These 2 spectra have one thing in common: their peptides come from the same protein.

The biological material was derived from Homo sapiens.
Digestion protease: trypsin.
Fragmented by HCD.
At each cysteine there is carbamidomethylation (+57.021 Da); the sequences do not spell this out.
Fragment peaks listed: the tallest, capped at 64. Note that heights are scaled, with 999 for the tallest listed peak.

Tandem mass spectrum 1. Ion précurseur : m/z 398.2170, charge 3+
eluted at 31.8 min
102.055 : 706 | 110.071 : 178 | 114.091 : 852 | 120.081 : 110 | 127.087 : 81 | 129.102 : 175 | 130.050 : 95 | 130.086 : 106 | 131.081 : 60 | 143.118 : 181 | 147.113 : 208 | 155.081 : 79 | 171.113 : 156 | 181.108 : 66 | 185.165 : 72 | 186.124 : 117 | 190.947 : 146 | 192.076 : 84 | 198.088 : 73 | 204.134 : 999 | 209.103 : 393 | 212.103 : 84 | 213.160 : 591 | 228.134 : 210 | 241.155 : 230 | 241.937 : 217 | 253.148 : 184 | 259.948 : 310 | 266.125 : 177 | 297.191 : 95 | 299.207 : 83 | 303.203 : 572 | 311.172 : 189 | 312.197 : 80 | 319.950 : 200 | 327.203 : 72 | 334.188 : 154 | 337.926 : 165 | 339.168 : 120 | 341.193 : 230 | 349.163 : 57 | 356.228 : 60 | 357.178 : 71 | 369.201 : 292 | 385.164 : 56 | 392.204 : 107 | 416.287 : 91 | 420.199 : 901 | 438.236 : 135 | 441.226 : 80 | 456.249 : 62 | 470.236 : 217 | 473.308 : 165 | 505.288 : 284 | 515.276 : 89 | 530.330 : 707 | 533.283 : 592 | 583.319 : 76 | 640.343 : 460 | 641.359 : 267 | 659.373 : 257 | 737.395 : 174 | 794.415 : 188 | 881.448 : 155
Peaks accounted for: 147.113 y1 +K; 204.134 y2 +G; 341.193 y3 +H; 470.236 y4 +E; 583.319 y5 +L; 640.343 y6 +G; 737.395 y7 +P; 369.201 y7 2+; 794.415 y8 +G; 881.448 y9 +S; 441.226 y9 2+; 241.155 b2 +[Acetyl]-VV; 456.249 b5 +ASG; 129.102 y1-H2O; 130.086 y1-NH3; 186.124 y2-H2O; 438.236 b5-H2O; 114.091 a1; 213.160 a2; 212.103 internal GPG; 102.055 imm. E; 110.071 imm. H
Peptide candidates:
1) [Acetyl]-VVASGPGLEHGK 0.99

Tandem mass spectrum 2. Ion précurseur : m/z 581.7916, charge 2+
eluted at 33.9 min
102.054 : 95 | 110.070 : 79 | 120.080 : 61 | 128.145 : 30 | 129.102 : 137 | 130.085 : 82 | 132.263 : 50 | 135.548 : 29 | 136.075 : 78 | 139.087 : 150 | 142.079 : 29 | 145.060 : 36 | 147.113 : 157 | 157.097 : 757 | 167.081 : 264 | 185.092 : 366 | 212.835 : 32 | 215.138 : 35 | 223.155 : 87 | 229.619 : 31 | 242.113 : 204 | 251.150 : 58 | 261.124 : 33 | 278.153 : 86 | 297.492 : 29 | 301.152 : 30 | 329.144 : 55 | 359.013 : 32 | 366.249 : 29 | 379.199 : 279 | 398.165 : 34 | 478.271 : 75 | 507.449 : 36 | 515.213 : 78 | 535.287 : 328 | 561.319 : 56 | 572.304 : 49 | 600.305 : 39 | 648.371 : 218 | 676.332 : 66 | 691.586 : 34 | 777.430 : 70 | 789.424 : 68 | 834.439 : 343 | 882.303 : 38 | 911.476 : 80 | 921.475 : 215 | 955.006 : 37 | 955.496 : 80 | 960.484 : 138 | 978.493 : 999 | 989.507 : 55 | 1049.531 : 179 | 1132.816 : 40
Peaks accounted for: 147.113 y1 +K; 278.153 y2 +M; 379.199 y3 +T; 478.271 y4 +V; 535.287 y5 +G; 648.371 y6 +L; 777.430 y7 +E; 834.439 y8 +G; 921.475 y9 +S; 978.493 y10 +G; 1049.531 y11 +A; 185.092 b2 +[Acetyl]-AA; 242.113 b3 +G; 329.144 b4 +S; 515.213 b6 +GE; 129.102 y1-H2O; 130.085 y1-NH3; 261.124 y2-NH3; 960.484 y10-H2O; 167.081 b2-H2O; 157.097 a2; 301.152 a4; 145.060 internal GS; 102.054 imm. E
Peptide candidates:
1) [Acetyl]-AAGSGELGVTMK 0.99

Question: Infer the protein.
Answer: Filamin-B (FLNB, O75369).